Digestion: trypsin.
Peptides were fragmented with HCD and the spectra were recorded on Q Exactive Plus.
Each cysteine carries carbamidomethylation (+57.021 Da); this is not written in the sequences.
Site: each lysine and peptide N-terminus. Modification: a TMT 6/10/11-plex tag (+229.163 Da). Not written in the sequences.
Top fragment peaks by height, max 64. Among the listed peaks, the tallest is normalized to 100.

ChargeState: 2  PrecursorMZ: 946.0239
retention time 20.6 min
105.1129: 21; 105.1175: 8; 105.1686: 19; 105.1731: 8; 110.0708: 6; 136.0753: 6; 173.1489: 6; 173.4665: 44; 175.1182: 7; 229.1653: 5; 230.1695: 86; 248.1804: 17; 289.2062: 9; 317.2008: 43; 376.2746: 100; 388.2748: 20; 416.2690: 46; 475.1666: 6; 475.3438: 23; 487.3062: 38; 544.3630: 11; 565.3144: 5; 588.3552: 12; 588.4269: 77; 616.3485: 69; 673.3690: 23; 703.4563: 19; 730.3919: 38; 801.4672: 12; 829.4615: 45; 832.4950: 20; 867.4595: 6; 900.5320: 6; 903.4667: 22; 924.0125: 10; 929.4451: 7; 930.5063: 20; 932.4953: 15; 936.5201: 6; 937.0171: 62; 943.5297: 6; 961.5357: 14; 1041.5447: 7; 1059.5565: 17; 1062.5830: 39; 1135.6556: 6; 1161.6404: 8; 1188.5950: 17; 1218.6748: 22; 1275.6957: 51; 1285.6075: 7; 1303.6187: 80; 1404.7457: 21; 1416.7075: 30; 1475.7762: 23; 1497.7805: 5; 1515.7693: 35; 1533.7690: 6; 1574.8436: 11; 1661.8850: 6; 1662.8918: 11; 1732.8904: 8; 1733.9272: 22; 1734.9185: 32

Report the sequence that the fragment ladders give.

Converting the precursor at m/z 946.0239 (2+) to neutral mass gives 1890.033 Da.

y ions in order from the C-terminus, measured from water plus a proton (19.018):
y1 376.2746: +357.2568 = K(+229.16)
y2 475.3438: +99.0692 = V
y3 588.4269: +113.0831 = L/I
y4 703.4563: +115.0294 = D
y5 832.4950: +129.0387 = E
y6 961.5357: +129.0407 = possibly E
y7 1062.5830: +101.0473 = T
y(n) 1218.6748: +156.0918 = possibly R, or G + V
y(n) 1275.6957: +57.0209 = G
y(n) 1404.7457: +129.0500 = E
y(n) 1475.7762: +71.0305 = A
y(n) 1574.8436: +99.0674 = V
Last y -> MH+ (whole peptide): 316.20 = S with the terminal +229.16

b series (read from the N-terminus; start 1.007, a proton):
b1 317.2008: +316.1935 = S with the terminal +229.16
b2 416.2690: +99.0682 = V
b3 487.3062: +71.0372 = A
b4 616.3485: +129.0423 = E
b5 673.3690: +57.0205 = G
b6 730.3919: +57.0229 = G
b7 829.4615: +99.0696 = V
b8 930.5063: +101.0448 = T
b9 1059.5565: +129.0502 = possibly E
b10 1188.5950: +129.0385 = E
b11 1303.6187: +115.0237 = D
b12 1416.7075: +113.0888 = L/I
b13 1515.7693: +99.0618 = V
From the final b ion to the whole peptide (MH+ minus water): 357.26 = K(+229.16)

That gives SVAEGGVT{129.0502}EDLVK; these steps do not settle the rest. L is written for L/I.

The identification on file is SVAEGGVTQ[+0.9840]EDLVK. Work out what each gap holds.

Q[+0.9840] weighs 129.043, for the gap of 129.0502.
The whole peptide comes to 1890.035 Da, against 1890.033 measured.

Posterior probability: 99%
Marked peaks:
376.2746: y1
475.3438: y2
588.4269: y3
703.4563: y4
832.4950: y5
961.5357: y6
1062.5830: y7
1218.6748: y9
1275.6957: y10
1404.7457: y11
1475.7762: y12
1574.8436: y13
317.2008: b1
416.2690: b2
487.3062: b3
616.3485: b4
673.3690: b5
730.3919: b6
829.4615: b7
930.5063: b8
1059.5565: b9
1188.5950: b10
1303.6187: b11
1416.7075: b12
1515.7693: b13
943.5297: y6-H2O
1041.5447: b9-H2O
1285.6075: b11-H2O
289.2062: a1
388.2748: a2
588.3552: a4
801.4672: a7
937.0171: precursor-H2O++
475.1666: int(TQ[+0.9840]ED)
230.1695: cleaved tag